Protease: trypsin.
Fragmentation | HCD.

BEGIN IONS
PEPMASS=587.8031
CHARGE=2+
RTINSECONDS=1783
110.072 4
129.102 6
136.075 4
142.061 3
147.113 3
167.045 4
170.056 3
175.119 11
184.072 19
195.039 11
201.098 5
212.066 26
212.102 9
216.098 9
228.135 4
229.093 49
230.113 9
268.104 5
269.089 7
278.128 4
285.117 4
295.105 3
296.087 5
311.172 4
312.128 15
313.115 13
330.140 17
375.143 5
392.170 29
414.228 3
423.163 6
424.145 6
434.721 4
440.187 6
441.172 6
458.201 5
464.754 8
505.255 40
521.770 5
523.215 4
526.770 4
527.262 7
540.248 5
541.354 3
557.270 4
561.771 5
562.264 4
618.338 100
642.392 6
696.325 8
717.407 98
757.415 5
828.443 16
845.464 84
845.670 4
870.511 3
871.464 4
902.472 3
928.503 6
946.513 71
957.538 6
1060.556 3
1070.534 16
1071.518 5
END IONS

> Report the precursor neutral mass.
The value is 1173.592 Da, the product of (m/z − 1.00728) and 2.

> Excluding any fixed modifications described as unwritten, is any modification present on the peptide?
No modifications to list.

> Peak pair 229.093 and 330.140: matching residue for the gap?
The spacing comes out at 101.047. That corresponds to threonine (T), residue mass 101.048.

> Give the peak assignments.
175.119  y1 +R
278.128  y2 +C
392.170  y3 +N
505.255  y4 +I
618.338  y5 +L
717.407  y6 +V
845.464  y7 +Q
946.513  y8 +T
1060.556  y9 +N
229.093  b2 +NN
330.140  b3 +T
458.201  b4 +Q
557.270  b5 +V
375.143  y3-NH3
828.443  y7-NH3
928.503  y8-H2O
464.754  y8-H2O^2
212.066  b2-NH3
312.128  b3-H2O
313.115  b3-NH3
440.187  b4-H2O
441.172  b4-NH3
201.098  a2
212.102  int(TQ-H2O)
216.098  int(NT)
228.135  int(QV)
230.113  int(TQ)

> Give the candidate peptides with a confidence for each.
1. NNTQVLINCR - high, 99%